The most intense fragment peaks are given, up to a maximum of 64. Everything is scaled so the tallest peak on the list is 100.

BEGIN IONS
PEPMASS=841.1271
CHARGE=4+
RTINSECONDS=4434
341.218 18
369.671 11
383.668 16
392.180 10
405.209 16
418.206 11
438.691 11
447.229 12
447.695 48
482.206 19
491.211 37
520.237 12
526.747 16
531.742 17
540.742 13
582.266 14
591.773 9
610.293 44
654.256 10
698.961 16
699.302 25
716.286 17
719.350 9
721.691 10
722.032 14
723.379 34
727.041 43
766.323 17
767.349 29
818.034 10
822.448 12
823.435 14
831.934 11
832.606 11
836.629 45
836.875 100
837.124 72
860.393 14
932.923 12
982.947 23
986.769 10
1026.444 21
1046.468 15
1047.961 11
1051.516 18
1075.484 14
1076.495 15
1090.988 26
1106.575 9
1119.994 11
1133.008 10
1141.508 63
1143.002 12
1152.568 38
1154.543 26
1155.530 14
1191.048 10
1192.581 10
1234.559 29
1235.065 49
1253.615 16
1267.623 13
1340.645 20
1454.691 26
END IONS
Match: HSFQEHQSVTSETNTDEHIKDIYDDTER (very strong)
Modifications: none; Elemental formula: C140H209N41O56; Matched intensity: 61%; Bonds covered: 14 of 27; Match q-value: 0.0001; Protein match: rRNA-processing protein EBP2 (EBP2, P36049); Residues: 215-242; Taxon: Saccharomyces cerevisiae; Precursor neutral mass: 3360.479 Da; Order not fixed by the main ion series: F3-H6, S11-E12, T13-D16, E17-H18, D21-D24, T26-R28
Marked peaks: 405.209: y3 | 520.237: y4 | 1026.444: y8 | 1154.543: y9 | 1267.623: y10 | 767.349: y12^2 | 982.947: y16^2 | 1090.988: y18^2 | 1141.508: y19^2 | 1191.048: y20^2 | 1234.559: y21^2 | 1046.468: y26^3 | 1075.484: y27^3 | 766.323: b6 | 383.668: b6^2 | 447.695: b7^2 | 491.211: b8^2 | 540.742: b9^2 | 699.302: b12^2 | 1047.961: b18^2 | 698.961: b18^3 | 1133.008: y19-17^2 | 482.206: b4-18 | 438.691: b7-18^2 | 531.742: b9-18^2 | 582.266: b10-18^2 | 836.629: parent-18^4 | 836.875: parent-17^4 | 392.180: internal-DIY | 837.124: parent-17^4+i | 1235.065: y21^2+i

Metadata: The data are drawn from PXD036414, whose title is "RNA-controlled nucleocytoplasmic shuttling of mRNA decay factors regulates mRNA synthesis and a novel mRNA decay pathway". Sample species: Saccharomyces cerevisiae. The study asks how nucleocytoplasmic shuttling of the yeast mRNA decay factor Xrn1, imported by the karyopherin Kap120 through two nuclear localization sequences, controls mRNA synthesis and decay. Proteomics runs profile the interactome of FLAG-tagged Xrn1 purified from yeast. Protein digestion was performed with trypsin. Fragmentation: HCD; instrument: Q Exactive.